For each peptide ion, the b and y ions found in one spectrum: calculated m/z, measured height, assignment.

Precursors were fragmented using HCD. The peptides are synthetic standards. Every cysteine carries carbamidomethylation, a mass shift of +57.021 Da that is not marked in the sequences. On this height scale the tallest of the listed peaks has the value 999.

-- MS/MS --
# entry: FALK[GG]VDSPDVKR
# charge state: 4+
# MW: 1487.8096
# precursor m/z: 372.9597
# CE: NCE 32
Peak m/z,Rel. Int.,assignment
175.119,380,y1
201.645,609,y3²⁺
219.113,450,b2
259.158,120,y4²⁺
287.671,20,b4²⁺
303.214,559,y2
307.685,999,y5²⁺
332.197,50,b3
351.201,539,y6²⁺
386.547,10,y9³⁺
402.282,559,y3
408.714,210,y7²⁺
424.242,20,y10³⁺
458.248,200,y8²⁺
517.309,659,y4
544.275,30,b9²⁺
574.335,20,b4
579.317,70,y9²⁺
614.362,789,y5
671.378,20,y11²⁺
701.394,410,y6
816.421,470,y7
915.489,160,y8

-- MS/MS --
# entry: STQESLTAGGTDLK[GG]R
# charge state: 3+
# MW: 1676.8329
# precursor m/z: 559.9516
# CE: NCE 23
Peak m/z,Rel. Int.,assignment
175.119,60,y1
189.087,410,b2
265.674,20,y3²⁺
317.146,60,b3
323.188,30,y4²⁺
373.711,80,y5²⁺
402.222,100,y6²⁺
417.257,80,y2
430.733,190,y7²⁺
446.188,100,b4
466.251,220,y8²⁺
516.775,280,y9²⁺
530.341,90,y3
573.317,140,y10²⁺
616.833,420,y11²⁺
645.368,190,y4
681.355,639,y12²⁺
745.384,999,y13²⁺
795.908,10,y14²⁺
803.437,160,y6
818.389,10,b8
860.458,390,y7
875.411,10,b9
931.496,160,y8
1032.543,90,y9
1145.627,10,y10
1232.659,30,y11

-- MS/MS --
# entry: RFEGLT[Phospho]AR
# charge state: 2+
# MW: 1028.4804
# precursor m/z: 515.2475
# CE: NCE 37
Peak m/z,Rel. Int.,assignment
175.119,999,y1
246.156,500,y2
304.177,60,b2
433.219,300,b3
490.241,210,b4
603.325,270,b5